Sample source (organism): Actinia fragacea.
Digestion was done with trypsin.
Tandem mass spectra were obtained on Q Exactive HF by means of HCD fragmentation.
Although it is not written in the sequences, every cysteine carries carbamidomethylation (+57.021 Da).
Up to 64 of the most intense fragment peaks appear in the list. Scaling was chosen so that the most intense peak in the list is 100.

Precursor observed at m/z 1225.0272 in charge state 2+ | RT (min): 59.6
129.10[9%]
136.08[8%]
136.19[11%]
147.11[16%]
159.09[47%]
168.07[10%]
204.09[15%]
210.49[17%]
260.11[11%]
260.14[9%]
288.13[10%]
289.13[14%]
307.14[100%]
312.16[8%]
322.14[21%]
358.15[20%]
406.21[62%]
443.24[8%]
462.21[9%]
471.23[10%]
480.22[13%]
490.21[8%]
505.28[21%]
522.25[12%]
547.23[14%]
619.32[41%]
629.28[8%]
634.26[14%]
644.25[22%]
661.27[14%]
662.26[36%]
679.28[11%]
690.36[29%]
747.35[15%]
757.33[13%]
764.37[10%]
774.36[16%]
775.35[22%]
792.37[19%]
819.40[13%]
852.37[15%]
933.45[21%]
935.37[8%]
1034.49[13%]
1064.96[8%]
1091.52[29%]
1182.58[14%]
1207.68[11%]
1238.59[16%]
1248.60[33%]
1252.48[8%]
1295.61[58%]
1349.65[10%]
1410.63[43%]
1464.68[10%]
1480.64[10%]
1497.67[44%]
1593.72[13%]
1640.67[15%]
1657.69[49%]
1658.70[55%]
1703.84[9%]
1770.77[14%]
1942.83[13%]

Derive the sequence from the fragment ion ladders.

The neutral mass of the precursor (m/z 1225.0272, 2+) is 2448.040 Da.

The y-ion series, read from the C-terminus, with a start of 19.018 (water plus a proton):
y1 147.11: +128.09 = K
y2 307.14: +160.03 = C(+57.02)
y3 406.21: +99.07 = V
y4 505.28: +99.07 = V
y5 619.32: +114.04 = N
y6 690.36: +71.04 = A
y7 819.40: +129.04 = E
y8 933.45: +114.05 = N
y9 1034.49: +101.04 = T
y10 1091.52: +57.03 = G
y11 1238.59: +147.07 = F
y12 1295.61: +57.02 = G
y13 1410.63: +115.02 = possibly D
y14 1497.67: +87.04 = S
y15 1657.69: +160.02 = C(+57.02)
y16 1770.77: +113.08 = L/I
Gap from the last y ion to MH+: 678.28 = an open gap

The b ions, taken from the N-terminus, build up from a proton (1.007):
b 322.14: +321.13 = an open gap
b 679.28: +357.14 = an open gap
b 792.37: +113.09 = L/I

Together the steps give <321.13><357.14>LCS<115.02>GFGTNEANVVCK, with each open stretch written as its mass. Each L may be isoleucine.

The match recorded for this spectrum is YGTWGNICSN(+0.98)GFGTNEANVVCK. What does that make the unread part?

- YGT: calculated 321.132, observed 321.13
- WGN: calculated 357.144, observed 357.14
- N(+0.98): calculated 115.027, observed 115.02
Total: 2448.047 Da calculated, 2448.040 Da from the precursor.

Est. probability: 90%
Peaks accounted for:
| m/z | ion |
|---|---|
| 129.10 | y1-H2O+ |
| 136.08 | Y immonium |
| 147.11 | y1+ |
| 159.09 | W immonium |
| 260.11 | internal-VC |
| 260.14 | internal-TW-CO |
| 288.13 | internal-TW |
| 289.13 | y2-H2O+ |
| 307.14 | y2+ |
| 322.14 | b3+ |
| 358.15 | internal-WGN |
| 406.21 | y3+ |
| 471.23 | internal-WGNI |
| 490.21 | b4-H2O+ |
| 505.28 | y4+ |
| 547.23 | b5-H2O+ |
| 619.32 | y5+ |
| 661.27 | b6-H2O+ |
| 662.26 | b6-NH3+ |
| 679.28 | b6+ |
| 690.36 | y6+ |
| 764.37 | a7+ |
| 774.36 | b7-H2O+ |
| 775.35 | b7-NH3+ |
| 792.37 | b7+ |
| 819.40 | y7+ |
| 933.45 | y8+ |
| 935.37 | b8-NH3+ |
| 1034.49 | y9+ |
| 1091.52 | y10+ |
| 1238.59 | y11+ |
| 1295.61 | y12+ |
| 1410.63 | y13+ |
| 1480.64 | y14-NH3+ |
| 1497.67 | y14+ |
| 1640.67 | y15-NH3+ |
| 1657.69 | y15+ |
| 1658.70 | y15+ M+1 |
| 1770.77 | y16+ |